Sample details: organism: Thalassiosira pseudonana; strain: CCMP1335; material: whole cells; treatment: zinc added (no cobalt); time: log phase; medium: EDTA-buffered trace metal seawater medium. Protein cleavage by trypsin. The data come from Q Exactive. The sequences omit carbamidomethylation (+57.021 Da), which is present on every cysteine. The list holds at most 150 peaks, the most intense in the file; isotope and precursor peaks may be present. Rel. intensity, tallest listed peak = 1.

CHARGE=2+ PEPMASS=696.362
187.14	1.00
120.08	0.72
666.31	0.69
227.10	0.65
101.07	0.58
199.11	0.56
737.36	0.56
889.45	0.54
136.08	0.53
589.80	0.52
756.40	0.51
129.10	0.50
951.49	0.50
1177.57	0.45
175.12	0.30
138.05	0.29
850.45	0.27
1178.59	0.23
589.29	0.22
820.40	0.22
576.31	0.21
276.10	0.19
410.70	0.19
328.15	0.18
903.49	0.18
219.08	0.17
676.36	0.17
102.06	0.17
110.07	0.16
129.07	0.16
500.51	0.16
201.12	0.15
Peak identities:
y1 +R 175.12
y6 666.31
y7 +A 737.36
y8 +L 850.45
y9 +T 951.49
y11 +PE 1177.57
y11++ 589.29
a2 187.14
internal AG-CO 101.07
internal AG 129.07
internal PE-CO 199.11
internal PE 227.10
internal PET 328.15
Imm-E 102.06
Imm-F 120.08
Peptide: TLPETLAGSAEFR (prob. 0.99)
Modifications: none; Chemical formula: C61H98N16O21; Calculated monoisotopic mass: 1390.7092 Da; Source protein: J domain-containing protein (THAPSDRAFT_26957, B8BTM0)